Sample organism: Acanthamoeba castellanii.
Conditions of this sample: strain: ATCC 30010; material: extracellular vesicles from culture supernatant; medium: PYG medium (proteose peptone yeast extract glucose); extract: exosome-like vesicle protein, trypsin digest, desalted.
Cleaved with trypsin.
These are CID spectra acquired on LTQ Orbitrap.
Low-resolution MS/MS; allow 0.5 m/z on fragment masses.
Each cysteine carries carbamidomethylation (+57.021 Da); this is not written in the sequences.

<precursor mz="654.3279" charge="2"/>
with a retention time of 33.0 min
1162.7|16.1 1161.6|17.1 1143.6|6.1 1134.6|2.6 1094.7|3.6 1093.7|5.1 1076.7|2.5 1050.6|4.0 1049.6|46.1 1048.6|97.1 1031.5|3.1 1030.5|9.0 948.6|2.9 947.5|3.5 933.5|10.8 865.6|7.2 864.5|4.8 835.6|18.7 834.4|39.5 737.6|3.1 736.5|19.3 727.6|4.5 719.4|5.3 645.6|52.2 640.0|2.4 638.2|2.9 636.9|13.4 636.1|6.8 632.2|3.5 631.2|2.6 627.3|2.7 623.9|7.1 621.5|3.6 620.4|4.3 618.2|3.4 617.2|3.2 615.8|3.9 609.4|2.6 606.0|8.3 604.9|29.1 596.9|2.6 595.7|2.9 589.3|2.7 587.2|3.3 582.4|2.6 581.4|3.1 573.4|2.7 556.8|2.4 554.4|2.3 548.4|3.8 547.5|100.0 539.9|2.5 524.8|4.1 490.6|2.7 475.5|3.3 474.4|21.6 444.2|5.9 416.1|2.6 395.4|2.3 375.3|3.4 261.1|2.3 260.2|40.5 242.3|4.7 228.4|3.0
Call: VDGGDKFDVDIK
P(correct): 99%
Molecular formula: C57H90N14O21
Calculated mass: 1306.6405 Da
Precursor mass error: +0.6 ppm
Explained intensity: 76%
Bond coverage: 9 of 11
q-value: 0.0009
Protein match: Gelation factor, putative (ACA1_133600, L8H3N1)
Protein positions: 582-593
Taxon: Acanthamoeba castellanii
Measured neutral mass: 1306.641 Da
Order not fixed by the main ion series: G3-D5
Ion assignments: 260.2 y2, 375.3 y3, 474.4 y4, 589.3 y5, 736.5 y6, 864.5 y7, 1093.7 y10, 547.5 y10++, 604.9 y11++, 444.2 b5, 834.4 b8, 933.5 b9, 1048.6 b10, 1161.6 b11, 242.3 y2-H2O, 1030.5 b10-H2O, 1143.6 b11-H2O, 645.6 precursor-H2O++, 475.5 y4 isotope, 737.6 y6 isotope, 835.6 b8 isotope, 1049.6 b10 isotope, 1094.7 y10 isotope